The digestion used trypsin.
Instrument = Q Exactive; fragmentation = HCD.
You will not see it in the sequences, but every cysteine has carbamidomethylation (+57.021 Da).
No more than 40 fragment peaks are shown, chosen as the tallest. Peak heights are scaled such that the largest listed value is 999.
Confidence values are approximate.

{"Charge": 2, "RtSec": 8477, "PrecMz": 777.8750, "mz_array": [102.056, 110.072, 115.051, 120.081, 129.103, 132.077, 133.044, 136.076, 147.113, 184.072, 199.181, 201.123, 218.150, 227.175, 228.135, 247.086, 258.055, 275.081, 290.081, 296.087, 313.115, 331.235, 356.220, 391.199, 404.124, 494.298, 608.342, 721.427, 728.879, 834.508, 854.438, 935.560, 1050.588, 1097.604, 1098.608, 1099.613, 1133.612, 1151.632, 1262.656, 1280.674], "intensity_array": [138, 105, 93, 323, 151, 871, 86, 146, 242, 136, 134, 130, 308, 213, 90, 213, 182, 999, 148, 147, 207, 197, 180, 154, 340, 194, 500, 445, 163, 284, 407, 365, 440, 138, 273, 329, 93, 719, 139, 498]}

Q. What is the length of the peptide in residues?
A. 13 residues in total.

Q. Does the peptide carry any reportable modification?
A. Nope.

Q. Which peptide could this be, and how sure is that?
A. NCETDTLINYLAK
Reliability: 0.99

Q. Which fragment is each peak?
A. 102.056 (immonium E) | 129.103 (y1-18) | 133.044 (immonium C(cam)) | 136.076 (immonium Y) | 147.113 (y1) | 199.181 (internal-LI-28) | 201.123 (y2-17) | 218.150 (y2) | 227.175 (internal-LI) | 228.135 (internal-IN) | 247.086 (a2) | 258.055 (b2-17) | 275.081 (b2) | 290.081 (internal-CE) | 331.235 (y3) | 391.199 (internal-INY) | 404.124 (b3) | 494.298 (y4) | 608.342 (y5) | 721.427 (y6) | 834.508 (y7) | 935.560 (y8) | 1050.588 (y9) | 1133.612 (y10-18) | 1151.632 (y10) | 1262.656 (y11-18) | 1280.674 (y11)

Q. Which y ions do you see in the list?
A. y1, y2, y3, y4, y5, y6, y7, y8, y9, y10 and y11.

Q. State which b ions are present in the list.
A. b2 and b3.

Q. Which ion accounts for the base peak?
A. Assignment for m/z 275.081: b2, i.e. the first 2 residues (NC), charge 1+.

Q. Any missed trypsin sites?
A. Count: 0.